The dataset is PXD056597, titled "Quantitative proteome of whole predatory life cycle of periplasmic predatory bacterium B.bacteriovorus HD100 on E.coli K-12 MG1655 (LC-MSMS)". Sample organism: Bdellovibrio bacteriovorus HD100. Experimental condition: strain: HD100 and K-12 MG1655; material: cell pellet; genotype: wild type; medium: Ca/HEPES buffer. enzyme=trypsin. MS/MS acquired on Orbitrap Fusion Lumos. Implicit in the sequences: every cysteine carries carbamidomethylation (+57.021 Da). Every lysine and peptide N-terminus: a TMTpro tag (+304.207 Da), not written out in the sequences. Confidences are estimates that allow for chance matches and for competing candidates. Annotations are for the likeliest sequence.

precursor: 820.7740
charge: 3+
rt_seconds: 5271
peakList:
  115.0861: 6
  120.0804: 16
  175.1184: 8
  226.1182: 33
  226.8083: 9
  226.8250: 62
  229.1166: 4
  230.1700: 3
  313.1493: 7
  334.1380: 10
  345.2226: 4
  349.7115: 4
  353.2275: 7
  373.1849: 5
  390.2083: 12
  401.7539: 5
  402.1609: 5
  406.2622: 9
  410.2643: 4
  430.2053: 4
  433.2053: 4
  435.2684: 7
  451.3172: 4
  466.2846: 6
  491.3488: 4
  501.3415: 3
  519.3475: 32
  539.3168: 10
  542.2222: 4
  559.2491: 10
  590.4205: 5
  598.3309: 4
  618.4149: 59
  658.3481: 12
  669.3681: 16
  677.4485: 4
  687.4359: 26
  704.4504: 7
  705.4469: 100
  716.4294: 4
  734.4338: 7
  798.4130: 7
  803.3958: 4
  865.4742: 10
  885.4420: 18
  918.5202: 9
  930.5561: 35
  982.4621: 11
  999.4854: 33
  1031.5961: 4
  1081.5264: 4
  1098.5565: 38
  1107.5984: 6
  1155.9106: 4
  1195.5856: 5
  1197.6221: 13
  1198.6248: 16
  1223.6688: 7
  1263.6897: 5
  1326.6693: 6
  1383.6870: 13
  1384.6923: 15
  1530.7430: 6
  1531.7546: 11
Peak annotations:
immonium F 120.0804
y1 175.1184
PQ internal 226.1182
EV internal 229.1166
SPQ internal 313.1493
FGE internal 334.1380
PQF internal 373.1849
NSEA internal 402.1609
b1 406.2622
PQFG internal 430.2053
FGEV internal 433.2053
y3 435.2684
a2 491.3488
b2-H2O 501.3415
b2 519.3475
PQFGE internal 559.2491
a3 590.4205
y4 598.3309
b3 618.4149
y5 669.3681
a4 677.4485
b4-H2O 687.4359
b4 705.4469
y6 798.4130
y7 885.4420
b6 930.5561
y8-NH3 982.4621
y8 999.4854
y9-NH3 1081.5264
y9 1098.5565
y10 1197.6221
y10 isotope 1198.6248
b9 1263.6897
y11 1326.6693
y12 1383.6870
y12 isotope 1384.6923
y13 1530.7430
Best match: TLVSPQFGEVVNSEAYFLR
ID confidence: 99%
Molecular formula: C107[13C]7H175N25[15N]2O33
Calculated monoisotopic mass: 2459.3021 Da
Explained intensity: 72%
Bond coverage: 16 of 18
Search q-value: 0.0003
From protein: Uncharacterized protein (Bd0413, Q6MQP7)
Position in protein: 131-149
Protein's organism: Bdellovibrio bacteriovorus
Neutral mass: 2459.300 Da
Residues whose order the peaks leave open: P5-Q6, F17-L18